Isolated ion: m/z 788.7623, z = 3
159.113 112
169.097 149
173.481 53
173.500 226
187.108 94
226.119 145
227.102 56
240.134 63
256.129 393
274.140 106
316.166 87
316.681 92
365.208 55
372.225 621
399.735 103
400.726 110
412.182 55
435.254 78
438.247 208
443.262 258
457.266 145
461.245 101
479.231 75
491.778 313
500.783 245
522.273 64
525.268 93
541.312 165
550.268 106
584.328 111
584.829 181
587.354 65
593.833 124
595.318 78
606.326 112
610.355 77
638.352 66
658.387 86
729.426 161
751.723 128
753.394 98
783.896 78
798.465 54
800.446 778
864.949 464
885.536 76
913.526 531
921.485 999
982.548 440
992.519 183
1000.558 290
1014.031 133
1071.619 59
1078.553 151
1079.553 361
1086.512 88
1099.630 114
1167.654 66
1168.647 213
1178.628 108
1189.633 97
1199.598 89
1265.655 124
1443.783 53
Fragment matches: [(372.225, "y3"), (443.262, "y4"), (606.326, "y5"), (753.394, "y6"), (921.485, "y8"), (461.245, "y8 2+"), (992.519, "y9"), (1079.553, "y10"), (1178.628, "y11"), (1265.655, "y12"), (438.247, "b4"), (316.681, "b6 2+"), (365.208, "b7 2+"), (800.446, "b8"), (400.726, "b8 2+"), (913.526, "b9"), (457.266, "b9 2+"), (1000.558, "b10"), (500.783, "b10 2+"), (1099.630, "b11"), (593.833, "b12 2+"), (982.548, "b10-H2O"), (491.778, "b10-H2O 2+"), (541.312, "b11-H2O 2+"), (1168.647, "b12-H2O"), (584.829, "b12-H2O 2+"), (885.536, "a9"), (159.113, "internal SV-CO"), (169.097, "internal AP"), (187.108, "internal SV"), (226.119, "internal PQ"), (240.134, "internal APA"), (256.129, "internal SAP"), (274.140, "internal SVS"), (316.166, "internal PAF"), (479.231, "internal PAFY"), (550.268, "internal PAFYA")]
Putative peptide: [Acetyl]-AAPRPPPAISVSVSAPAFYAPQK (confidence 99%)
Modifications: acetylation on the N-terminus | Chemical formula: C110H170N28O30 | Protein's organism: Mus musculus | Precursor neutral mass: 2363.265 Da

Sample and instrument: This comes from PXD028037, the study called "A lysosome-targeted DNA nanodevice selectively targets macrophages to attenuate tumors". Organism: Mus musculus. Enzyme used for proteolysis: trypsin. The mass spectrometer used was Orbitrap Fusion Lumos, with HCD as the fragmentation method.